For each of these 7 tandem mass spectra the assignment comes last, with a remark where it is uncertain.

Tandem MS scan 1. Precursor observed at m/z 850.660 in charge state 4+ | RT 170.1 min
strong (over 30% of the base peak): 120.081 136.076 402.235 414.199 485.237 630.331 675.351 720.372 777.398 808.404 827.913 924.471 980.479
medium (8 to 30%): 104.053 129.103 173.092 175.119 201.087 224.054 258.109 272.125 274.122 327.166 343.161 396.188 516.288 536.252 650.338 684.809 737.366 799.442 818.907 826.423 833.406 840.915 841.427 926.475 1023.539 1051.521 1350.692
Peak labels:
F immonium 120.081
y8 924.471
y15²⁺ 827.913
b6 485.237
y12²⁺ 675.351
b5 414.199
y6 630.331
y7 777.398
int. PTQVFF 720.372
y1 175.119
b5-H2O 396.188
int. PTQ 327.166
b2 201.087
b3 272.125
y9 1023.539
y5 516.288
y15-H2O²⁺ 818.907
a2 173.092
b4 343.161
M immonium 104.053
Sequence: AEAAAAPAAASGPNQMSFTFASPTQVFFNGANVR isolated at M+1 (likely, 65%); AEAAAAPAAASGPN(+0.98)QMSFTFASPTQVFFNGANVR (long shot, 15%); AEAAAAPAAASGPNQ(+0.98)MSFTFASPTQVFFNGANVR (long shot, 10%)

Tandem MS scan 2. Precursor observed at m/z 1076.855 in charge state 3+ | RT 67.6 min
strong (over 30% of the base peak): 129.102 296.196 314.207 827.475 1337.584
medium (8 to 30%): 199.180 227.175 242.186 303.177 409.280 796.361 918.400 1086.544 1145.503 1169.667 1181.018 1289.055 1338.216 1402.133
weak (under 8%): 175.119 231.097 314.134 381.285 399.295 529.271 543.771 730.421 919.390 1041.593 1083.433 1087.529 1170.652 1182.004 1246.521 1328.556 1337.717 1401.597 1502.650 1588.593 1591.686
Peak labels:
y23²⁺ 1337.584
b3-H2O 296.196
b3 314.207
b2 227.175
a2 199.180
y19²⁺ 1145.503
int. LK 242.186
y8 1086.544
y20²⁺ 1181.018
y2 303.177
b4-H2O 409.280
y13²⁺ 796.361
y22²⁺ 1289.055
y15²⁺ 918.400
y4 529.271
y1 175.119
y8²⁺ 543.771
int. PSE 314.134
Sequence: LLSLKPSEAPELDEDEGFGDWSQRPEQR (very likely, 90%)
Formula: C140H214N38O50
Cleavages seen: 12 of 27

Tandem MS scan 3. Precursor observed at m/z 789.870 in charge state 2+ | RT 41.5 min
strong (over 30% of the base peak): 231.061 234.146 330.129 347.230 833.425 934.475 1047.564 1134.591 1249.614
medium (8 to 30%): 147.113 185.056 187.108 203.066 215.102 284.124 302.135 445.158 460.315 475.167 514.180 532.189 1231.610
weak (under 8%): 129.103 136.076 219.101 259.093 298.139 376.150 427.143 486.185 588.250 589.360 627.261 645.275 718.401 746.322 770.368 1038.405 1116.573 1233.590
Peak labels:
y8 934.475
y11 1249.614
b2 231.061
y10 1134.591
y3 347.230
y7 833.425
y9 1047.564
b3 330.129
y2 234.146
a2 203.066
a3 302.135
b4 445.158
y11-H2O 1231.610
b5 532.189
b5-H2O 514.180
y4 460.315
int. DV 215.102
y1 147.113
int. DV-CO 187.108
int. TDEE 475.167
y6 718.401
b6-H2O 627.261
y1-H2O 129.103
y5 589.360
y10-H2O 1116.573
b7 746.322
b6 645.275
int. EE 259.093
b4-H2O 427.143
Sequence: DDVDSLTDEEILSK (near certain, 99%)
Formula: C65H107N15O30
Cleavages seen: 12 of 13

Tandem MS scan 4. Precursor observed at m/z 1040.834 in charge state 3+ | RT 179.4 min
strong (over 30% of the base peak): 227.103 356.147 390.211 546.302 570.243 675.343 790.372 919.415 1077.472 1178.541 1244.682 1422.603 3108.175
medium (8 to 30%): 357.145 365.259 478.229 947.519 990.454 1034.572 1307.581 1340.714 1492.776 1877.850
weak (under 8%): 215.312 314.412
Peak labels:
b11 1244.682
y10 1077.472
y3 390.211
int. PEE 356.147
y8 919.415
y7 790.372
y5 546.302
y11 1178.541
y6 675.343
int. PEEVD 570.243
int. PE 227.103
y13 1422.603
y12 1307.581
y9 990.454
b8 947.519
Sequence: KVLDNYLTSPLPEEVDETSAEDEGVSQR (very likely, 90%)
Formula: C132H210N34O53
Cleavages seen: 12 of 27

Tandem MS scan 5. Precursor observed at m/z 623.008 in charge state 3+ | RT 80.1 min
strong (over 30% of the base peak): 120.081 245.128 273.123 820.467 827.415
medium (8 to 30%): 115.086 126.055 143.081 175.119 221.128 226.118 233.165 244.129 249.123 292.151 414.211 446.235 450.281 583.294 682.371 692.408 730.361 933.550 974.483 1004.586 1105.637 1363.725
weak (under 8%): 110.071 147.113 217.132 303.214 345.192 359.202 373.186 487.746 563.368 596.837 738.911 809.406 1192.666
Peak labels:
F immonium 120.081
y6 820.467
y7 933.550
y8 1004.586
y5 692.408
y1 175.119
b2 244.129
b2-H2O 226.118
y3 450.281
y12²⁺ 682.371
a1 115.086
b1 143.081
y9 1105.637
y12 1363.725
y10 1192.666
y3-NH3²⁺ 217.132
y13²⁺ 738.911
y4 563.368
b3-H2O 373.186
y10²⁺ 596.837
y2 303.214
Sequence: (+43.01)-VTFIGNSTAIQELFKR (near certain, 99%)
Formula: C84H135N23O25
Cleavages seen: 14 of 15

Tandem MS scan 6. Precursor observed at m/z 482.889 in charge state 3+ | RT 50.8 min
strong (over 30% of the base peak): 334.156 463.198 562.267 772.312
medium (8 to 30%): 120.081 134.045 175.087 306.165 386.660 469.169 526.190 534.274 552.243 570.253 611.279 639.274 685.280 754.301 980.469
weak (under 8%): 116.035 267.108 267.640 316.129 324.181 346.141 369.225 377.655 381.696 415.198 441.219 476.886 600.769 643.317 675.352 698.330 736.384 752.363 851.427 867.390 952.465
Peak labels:
y7 772.312
b3 463.198
b4 562.267
b2 334.156
y1 134.045
y6 685.280
a2 306.165
F immonium 120.081
y7²⁺ 386.660
a4 534.274
y7-H2O 754.301
y5-H2O 552.243
int. SDEH 469.169
y5 570.253
y8-H2O 867.390
int. WEV 415.198
b5 675.352
parent-H2O³⁺ 476.886
int. WE 316.129
y1-H2O 116.035
b10²⁺ 600.769
int. EH 267.108
y7-H2O²⁺ 377.655
Sequence: FWEVISDEHGID (near certain, 99%)
Formula: C66H91N15O22
Cleavages seen: 8 of 11

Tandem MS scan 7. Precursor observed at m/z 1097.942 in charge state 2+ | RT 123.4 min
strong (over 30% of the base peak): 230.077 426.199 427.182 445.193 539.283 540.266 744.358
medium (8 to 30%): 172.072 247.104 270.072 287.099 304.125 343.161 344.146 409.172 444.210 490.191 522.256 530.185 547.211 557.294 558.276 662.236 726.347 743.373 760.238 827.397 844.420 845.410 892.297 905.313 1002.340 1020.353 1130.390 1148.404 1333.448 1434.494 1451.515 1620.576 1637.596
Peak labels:
b4-H2O 427.182
b5-H2O 540.266
b4 445.193
y2-NH3 230.077
b6 744.358
b6-H2O 726.347
b3 344.146
y3 304.125
b5 558.276
y11 1148.404
y15 1637.596
y14 1451.515
y3-NH3 287.099
y2 247.104
y10 1020.353
y14-NH3 1434.494
y6 547.211
b7 845.410
y6-NH3 530.185
y15-NH3 1620.576
b7-H2O 827.397
y13-NH3 1333.448
y5 490.191
y11-H2O 1130.390
y9 892.297
y8-NH3 760.238
y10-H2O 1002.340
int. GN 172.072
y7 662.236
Sequence: DN(+0.98)LTLWTSDQQDDDGGEGNN (very likely, 95%)
Formula: C87H127N25O42
Cleavages seen: 13 of 19

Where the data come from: Material from Homo sapiens was analysed. Fragmentation technique: HCD.